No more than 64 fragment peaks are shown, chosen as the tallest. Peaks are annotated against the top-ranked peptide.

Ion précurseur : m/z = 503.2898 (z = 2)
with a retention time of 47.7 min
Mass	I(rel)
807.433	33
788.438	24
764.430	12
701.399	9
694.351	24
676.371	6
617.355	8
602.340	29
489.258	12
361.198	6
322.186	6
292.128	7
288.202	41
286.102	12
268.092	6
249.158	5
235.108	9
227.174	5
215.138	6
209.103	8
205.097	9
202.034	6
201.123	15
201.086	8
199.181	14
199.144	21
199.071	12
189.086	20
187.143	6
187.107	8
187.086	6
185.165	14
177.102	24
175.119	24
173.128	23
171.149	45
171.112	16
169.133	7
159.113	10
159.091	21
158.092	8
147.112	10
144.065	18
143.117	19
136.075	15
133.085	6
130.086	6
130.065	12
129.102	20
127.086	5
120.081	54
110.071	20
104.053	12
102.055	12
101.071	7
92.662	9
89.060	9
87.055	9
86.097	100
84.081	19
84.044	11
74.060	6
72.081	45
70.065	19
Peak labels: y1 at 175.12, y2 at 288.20, y6 at 694.35, y7 at 807.43, b2 at 199.14, y1-NH3 at 158.09, a2 at 171.15, int. GAY at 292.13, imm. V at 72.08, imm. L/I at 86.10, imm. Y at 136.08
Ranked matches:
1. VVLGAYDLR [95%]
Mods: none
Calculated monoisotopic mass: 1004.5655 Da
Error: -0.4 ppm
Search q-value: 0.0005
Taxon: Homo sapiens
Neutral mass: 1004.565 Da

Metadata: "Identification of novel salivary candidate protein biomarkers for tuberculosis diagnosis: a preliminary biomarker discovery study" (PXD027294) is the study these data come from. Source species: Homo sapiens. Experimental condition: material: saliva. Peptides were generated by digestion with trypsin. MS2 spectra: HCD, acquired on Q Exactive.